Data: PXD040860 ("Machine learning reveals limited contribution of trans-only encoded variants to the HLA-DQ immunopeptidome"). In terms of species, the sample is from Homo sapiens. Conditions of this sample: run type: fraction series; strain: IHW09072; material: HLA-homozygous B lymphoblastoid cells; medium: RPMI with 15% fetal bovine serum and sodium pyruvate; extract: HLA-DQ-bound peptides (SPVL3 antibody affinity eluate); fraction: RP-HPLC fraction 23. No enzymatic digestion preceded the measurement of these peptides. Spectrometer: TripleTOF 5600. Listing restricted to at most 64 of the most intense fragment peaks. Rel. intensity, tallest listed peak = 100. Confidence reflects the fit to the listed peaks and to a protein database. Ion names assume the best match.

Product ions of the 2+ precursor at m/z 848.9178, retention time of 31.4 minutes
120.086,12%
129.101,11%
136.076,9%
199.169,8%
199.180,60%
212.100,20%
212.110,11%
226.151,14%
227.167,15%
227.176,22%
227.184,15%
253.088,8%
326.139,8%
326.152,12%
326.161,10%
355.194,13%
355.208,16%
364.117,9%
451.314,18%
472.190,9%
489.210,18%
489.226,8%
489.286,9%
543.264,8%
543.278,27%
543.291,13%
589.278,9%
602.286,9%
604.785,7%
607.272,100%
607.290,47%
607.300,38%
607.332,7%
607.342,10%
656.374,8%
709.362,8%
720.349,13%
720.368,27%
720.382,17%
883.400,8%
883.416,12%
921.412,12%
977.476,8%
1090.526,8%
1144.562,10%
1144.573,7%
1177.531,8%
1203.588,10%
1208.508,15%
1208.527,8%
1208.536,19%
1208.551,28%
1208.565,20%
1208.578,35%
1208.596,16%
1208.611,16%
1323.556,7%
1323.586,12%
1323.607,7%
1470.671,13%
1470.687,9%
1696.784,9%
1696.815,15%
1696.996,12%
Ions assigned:
253.088 y2 +SM(ox)
607.272 y5 +PKE
720.368 y6 +L
883.416 y7 +Y
1208.565 y10 +PNN
604.785 y10²⁺
1323.586 y11 +D
1470.671 y12 +F
227.176 b2 +LI
977.476 b8
364.117 y3-H2O
543.278 y5-CH4SO
1144.562 y10-CH4SO
199.180 a2
489.210 int PNNY
136.076 Y immonium
Assignment: LIFDPNNYLPKESM(ox)
Confidence: 99%
PTMs: oxidation on M14
Formula: C77H117N17O24S
Theoretical neutral mass: 1695.8178 Da
Error: +1.9 ppm
Matched intensity: 36%
From protein: Apolipoprotein B-100 (APOB, P04114)
Position in protein: 659-672
Organism: Homo sapiens
Precursor neutral mass: 1695.821 Da